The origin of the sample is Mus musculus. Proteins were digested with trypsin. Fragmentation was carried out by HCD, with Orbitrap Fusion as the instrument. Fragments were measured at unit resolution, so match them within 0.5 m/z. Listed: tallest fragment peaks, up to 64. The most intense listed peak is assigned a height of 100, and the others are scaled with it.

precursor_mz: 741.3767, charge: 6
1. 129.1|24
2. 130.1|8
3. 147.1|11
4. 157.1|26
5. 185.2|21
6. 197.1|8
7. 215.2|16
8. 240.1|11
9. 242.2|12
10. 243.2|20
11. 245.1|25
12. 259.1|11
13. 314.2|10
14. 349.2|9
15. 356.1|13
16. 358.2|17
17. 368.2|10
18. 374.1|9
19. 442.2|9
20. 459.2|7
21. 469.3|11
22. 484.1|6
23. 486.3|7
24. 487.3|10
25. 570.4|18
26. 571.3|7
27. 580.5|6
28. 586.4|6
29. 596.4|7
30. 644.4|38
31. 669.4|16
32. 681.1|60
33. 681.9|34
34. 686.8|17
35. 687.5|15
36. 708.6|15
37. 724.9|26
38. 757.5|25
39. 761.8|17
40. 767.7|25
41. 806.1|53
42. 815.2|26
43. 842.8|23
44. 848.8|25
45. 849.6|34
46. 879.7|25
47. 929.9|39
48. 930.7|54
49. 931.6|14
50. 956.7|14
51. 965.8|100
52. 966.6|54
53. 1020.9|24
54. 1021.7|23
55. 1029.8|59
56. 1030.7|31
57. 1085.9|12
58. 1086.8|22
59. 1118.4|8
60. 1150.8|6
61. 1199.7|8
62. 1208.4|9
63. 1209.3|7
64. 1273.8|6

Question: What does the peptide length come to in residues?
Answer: 38 residues.

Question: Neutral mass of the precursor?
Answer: First m/z − 1.00728, then × 6: 4442.217 Da.

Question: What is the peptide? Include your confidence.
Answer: ALEQQVEEMKTQLEELEDELQATEDAKLRLEVNLQAMK
Conf.: high

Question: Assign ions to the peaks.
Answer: 147.1 [y1]; 349.2 [y3]; 757.5 [y13++]; 815.2 [y14++]; 879.7 [y15++]; 965.8 [y17++]; 1029.8 [y18++]; 1150.8 [y20++]; 767.7 [y20+++]; 1208.4 [y21++]; 806.1 [y21+++]; 185.2 [b2]; 314.2 [b3]; 442.2 [b4]; 570.4 [b5]; 669.4 [b6]; 644.4 [b11++]; 708.6 [b12++]; 129.1 [y1-H2O]; 459.2 [y4-H2O]; 157.1 [a2]; 929.9 [y24+++ or y16++]; 571.3 [b5 iso1]

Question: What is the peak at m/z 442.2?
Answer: The identity of the m/z 442.2 peak is b4: the first 4 residues (ALEQ), charge 1+.

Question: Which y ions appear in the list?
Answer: y1, y3, y13, y14, y15, y17, y18, y20 and y21.

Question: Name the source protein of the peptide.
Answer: Myosin-9 (Myh9, Q8VDD5), residues 1529 to 1566.

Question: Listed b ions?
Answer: b2, b3, b4, b5, b6, b11 and b12.